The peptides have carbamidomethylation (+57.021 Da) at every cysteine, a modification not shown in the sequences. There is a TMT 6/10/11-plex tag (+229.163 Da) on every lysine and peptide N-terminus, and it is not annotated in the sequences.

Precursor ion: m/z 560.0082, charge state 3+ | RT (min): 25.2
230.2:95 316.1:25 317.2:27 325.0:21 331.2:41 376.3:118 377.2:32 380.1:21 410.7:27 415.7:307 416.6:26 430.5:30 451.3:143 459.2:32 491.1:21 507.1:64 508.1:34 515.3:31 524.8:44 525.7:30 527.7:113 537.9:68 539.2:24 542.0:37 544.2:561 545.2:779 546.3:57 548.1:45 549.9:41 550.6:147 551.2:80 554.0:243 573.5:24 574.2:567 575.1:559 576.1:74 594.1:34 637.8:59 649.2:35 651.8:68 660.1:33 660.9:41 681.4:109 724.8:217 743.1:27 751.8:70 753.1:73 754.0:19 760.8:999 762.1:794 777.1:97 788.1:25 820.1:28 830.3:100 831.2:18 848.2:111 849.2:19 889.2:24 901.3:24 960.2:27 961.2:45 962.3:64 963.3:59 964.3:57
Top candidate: SSSGTQAPKK (confidence 99%)
Intensity explained: 20% | Cleavages seen: 8 of 9 | From protein: EG331392 protein (Gm5124, B2RQA0) | Protein positions: 315-324 | Species: Mus musculus | Order not shown by the fragments: P8-K9
Peak annotations:
- 376.3: y1
- 830.3: y3
- 901.3: y4
- 451.3: y4++
- 515.3: y5++
- 594.1: y7++
- 637.8: y8++
- 681.4: y9++
- 491.1: b3
- 548.1: b4
- 649.2: b5
- 777.1: b6
- 848.2: b7
- 651.8: b9++
- 415.7: b7-H2O++ or y3++
- 554.0: precursor-H2O+++
- 377.2: y1 iso1
- 849.2: b7 iso1

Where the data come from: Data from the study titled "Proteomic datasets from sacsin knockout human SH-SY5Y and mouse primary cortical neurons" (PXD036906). In terms of species, the sample is from Mus musculus. Proteins were subjected to digestion with trypsin. Fragmentation used: CID. Fragment tolerance: 0.5 m/z.